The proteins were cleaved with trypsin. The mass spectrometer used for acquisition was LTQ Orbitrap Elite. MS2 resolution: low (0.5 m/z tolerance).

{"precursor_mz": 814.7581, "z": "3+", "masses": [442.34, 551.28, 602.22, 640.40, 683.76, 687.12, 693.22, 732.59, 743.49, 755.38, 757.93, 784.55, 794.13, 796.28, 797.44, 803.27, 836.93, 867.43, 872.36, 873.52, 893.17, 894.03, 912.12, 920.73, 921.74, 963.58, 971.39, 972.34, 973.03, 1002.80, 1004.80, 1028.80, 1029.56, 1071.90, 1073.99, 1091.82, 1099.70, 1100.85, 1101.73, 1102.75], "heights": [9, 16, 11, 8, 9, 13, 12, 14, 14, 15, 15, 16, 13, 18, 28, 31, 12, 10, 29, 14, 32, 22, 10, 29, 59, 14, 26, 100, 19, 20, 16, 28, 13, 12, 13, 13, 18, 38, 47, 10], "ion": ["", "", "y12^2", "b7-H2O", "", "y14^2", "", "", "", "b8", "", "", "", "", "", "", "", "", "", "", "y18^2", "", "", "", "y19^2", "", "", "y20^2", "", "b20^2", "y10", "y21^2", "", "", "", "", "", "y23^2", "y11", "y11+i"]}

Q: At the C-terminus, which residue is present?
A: The residue is lysine (K).

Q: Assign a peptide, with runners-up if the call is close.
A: IEGSITGPSVEIGTPDVDVHGLGGK[Label:13C(6)15N(2)]
Assignment confidence: high

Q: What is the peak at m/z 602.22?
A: m/z 602.22 is y12^2: the last 12 residues (TPDVDVHGLGGK), charge 2+.

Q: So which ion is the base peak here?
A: Ion: y20^2. m/z: 972.34. Corresponds to the last 20 residues (TGPSVEIGTPDVDVHGLGGK), charge 2+.

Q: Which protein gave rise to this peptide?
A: AHNAK nucleoprotein (Ahnak, E9Q616), residues 410 to 434.

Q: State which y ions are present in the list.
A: y10, y11, y12, y14, y18, y19, y20, y21 and y23.